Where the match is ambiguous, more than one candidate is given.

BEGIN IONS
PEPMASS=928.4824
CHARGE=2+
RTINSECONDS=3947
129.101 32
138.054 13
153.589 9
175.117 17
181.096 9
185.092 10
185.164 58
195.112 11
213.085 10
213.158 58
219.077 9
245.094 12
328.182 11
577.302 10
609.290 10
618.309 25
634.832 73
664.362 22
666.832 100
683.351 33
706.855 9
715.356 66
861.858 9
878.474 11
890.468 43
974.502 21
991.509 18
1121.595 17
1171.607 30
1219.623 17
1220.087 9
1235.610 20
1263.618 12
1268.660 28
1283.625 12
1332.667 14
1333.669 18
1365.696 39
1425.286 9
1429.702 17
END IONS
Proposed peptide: VLVDPPPM(ox)TPEAGTFIR (99%)
PTMs: oxidation on M8; Theoretical neutral mass: 1854.9550 Da; Precursor mass error: -2.5 ppm; Backbone bonds with an ion: 9 of 16; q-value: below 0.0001; Protein: Metallo-beta-lactamase domain-containing protein (NITMOv2_1319, A0A0K2GAX6); Position in protein: 34-50; Precursor neutral mass: 1854.950 Da; Order not shown by the fragments: V1-L2, V3-D4, P7-M8, P10-E11, G13-I16
Peak labels:
y1	175.117
internal DP-28	185.092
a2	185.164
internal PP	195.112
internal DP	213.085
b2	213.158
internal PM(ox)	245.094
internal LVD	328.182
y11-18^2	609.290
y11^2	618.309
y12-64^2	634.832
y6	664.362
y12^2	666.832
y13^2	715.356
y8	890.468
y9-17	974.502
y9	991.509
y11-64	1171.607
y11	1235.610
b12	1263.618
y12-64	1268.660
y12	1332.667
y12+i	1333.669
y13	1429.702

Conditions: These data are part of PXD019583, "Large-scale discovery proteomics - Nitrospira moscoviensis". Species: Nitrospira moscoviensis. The sample: run type: fraction series; strain: M-1; genome: NZ_CP011801.1; material: cells; medium: NOB mineral salts medium with nitrite; setting: membrane bioreactor, steady state; extract: soluble protein fraction, high pH reversed-phase fractionated; fraction: high pH fraction 6. Enzyme used for proteolysis: trypsin. The experiment used Q Exactive as its mass spectrometer.